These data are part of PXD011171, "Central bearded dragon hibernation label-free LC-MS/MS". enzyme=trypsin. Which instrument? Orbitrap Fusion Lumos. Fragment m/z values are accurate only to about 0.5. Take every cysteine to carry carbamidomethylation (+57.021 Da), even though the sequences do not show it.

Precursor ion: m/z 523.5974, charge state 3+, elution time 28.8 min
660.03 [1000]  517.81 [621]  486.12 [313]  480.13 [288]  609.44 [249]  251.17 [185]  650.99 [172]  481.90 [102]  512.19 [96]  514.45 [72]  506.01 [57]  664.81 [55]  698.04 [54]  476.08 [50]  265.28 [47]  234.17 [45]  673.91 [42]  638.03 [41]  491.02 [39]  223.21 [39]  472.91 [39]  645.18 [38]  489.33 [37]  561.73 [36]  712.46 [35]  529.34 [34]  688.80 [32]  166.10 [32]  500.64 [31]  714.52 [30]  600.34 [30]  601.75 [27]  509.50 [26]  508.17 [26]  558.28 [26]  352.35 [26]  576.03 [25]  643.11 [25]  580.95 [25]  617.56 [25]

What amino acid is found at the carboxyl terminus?
Arginine (R)

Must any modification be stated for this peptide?
No modification to report.

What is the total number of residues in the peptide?
Number of residues: 14.

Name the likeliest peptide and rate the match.
1. LHTGSESQAEPRTR, probability 99%

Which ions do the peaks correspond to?
y4 = 529.34 | y8(2+) = 472.91 | y10(2+) = 580.95 | y11(2+) = 609.44 | y12(2+) = 660.03 | y13(3+) = 486.12 | b2 = 251.17 | b13(2+) = 698.04 | y12-H2O(2+) = 650.99 | y13-H2O(3+) = 480.13 | a2 = 223.21 | precursor-H2O(3+) = 517.81

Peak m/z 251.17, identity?
The peak at m/z 251.17 is the ion b2, which here means the first 2 residues (LH), charge 1+.

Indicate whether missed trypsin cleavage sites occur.
The enzyme failed to cut after R12, giving a count of 1.

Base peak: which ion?
Identity of m/z 660.03: y12(2+) - the last 12 residues (TGSESQAEPRTR), charge 2+.